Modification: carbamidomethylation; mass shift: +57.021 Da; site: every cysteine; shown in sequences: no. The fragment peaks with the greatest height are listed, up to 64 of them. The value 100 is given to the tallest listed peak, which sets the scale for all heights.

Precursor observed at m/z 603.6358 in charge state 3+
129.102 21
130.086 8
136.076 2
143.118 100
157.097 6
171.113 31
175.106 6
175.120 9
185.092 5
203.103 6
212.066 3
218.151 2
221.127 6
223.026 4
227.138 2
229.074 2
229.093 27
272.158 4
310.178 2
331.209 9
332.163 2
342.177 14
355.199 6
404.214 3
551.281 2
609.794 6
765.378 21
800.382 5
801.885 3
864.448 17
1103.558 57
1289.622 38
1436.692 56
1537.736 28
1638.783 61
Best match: GITTFADFREGGPEGVR [99%]
Chemical formula: C79H121N23O26; Calculated mass: 1807.8853 Da; Explained intensity: 79%; Cleavages seen: 9 of 16; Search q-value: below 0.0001; Stretches of unproven order: G1-I2, F8-R9, E10-E14, G15-V16
Fragment ions: 175.120 (y1); 331.209 (y3); 800.382 (y8); 1103.558 (y10); 609.794 (y11²⁺); 1289.622 (y12); 1436.692 (y13); 1537.736 (y14); 1638.783 (y15); 171.113 (b2); 272.158 (b3); 355.199 (b4-H2O); 143.118 (a2); 129.102 (int(GV-CO)); 157.097 (int(GV)); 175.106 (int(TT-CO)); 185.092 (int(TT-H2O)); 203.103 (int(TT))

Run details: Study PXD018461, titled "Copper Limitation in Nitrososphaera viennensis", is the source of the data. Taxonomy: Nitrososphaera viennensis EN76. Recorded for this sample: strain: EN76; material: cells; treatment: copper limitation (TETA chelator); time: 13 days; extract: TRIzol protein extract. Digest: trypsin. Acquired on Q Exactive Plus. Fragment m/z values are singly charged equivalents where a charge could be assigned, and as recorded otherwise.